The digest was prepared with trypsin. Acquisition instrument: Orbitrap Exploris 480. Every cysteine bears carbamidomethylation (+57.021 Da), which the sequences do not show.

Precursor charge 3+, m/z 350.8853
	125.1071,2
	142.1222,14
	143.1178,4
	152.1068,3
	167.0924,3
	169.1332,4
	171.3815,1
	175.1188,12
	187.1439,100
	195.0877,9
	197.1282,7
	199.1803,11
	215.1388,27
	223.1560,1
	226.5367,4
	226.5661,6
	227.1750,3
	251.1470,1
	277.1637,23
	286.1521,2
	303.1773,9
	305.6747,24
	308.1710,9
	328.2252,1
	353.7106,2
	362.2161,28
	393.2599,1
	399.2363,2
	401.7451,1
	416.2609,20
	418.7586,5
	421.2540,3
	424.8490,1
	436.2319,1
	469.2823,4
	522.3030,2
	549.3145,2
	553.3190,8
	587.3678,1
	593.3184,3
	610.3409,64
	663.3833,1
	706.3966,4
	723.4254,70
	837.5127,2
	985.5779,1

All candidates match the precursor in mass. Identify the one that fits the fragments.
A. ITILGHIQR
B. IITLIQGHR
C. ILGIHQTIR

A, sequence ITILGHIQR. Matching the b and y ions to the spectrum gives 13 for A, 8 for B and 3 for C.

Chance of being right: 99%
Interpreted peaks: y1 175.1188, y2 303.1773, y3 416.2609, y4 553.3190, y4^2 277.1637, y5 610.3409, y5^2 305.6747, y6 723.4254, y6^2 362.2161, y7^2 418.7586, y8^2 469.2823, b2 215.1388, b3 328.2252, y2-NH3 286.1521, y3-NH3 399.2363, y5-NH3 593.3184, y6-NH3 706.3966, b2-H2O 197.1282, a2 187.1439, internal GH-CO 167.0924, internal GH 195.0877, internal IL-CO 199.1803, internal IL 227.1750, internal LGH 308.1710, internal ILGH 421.2540, internal GHIQ 436.2319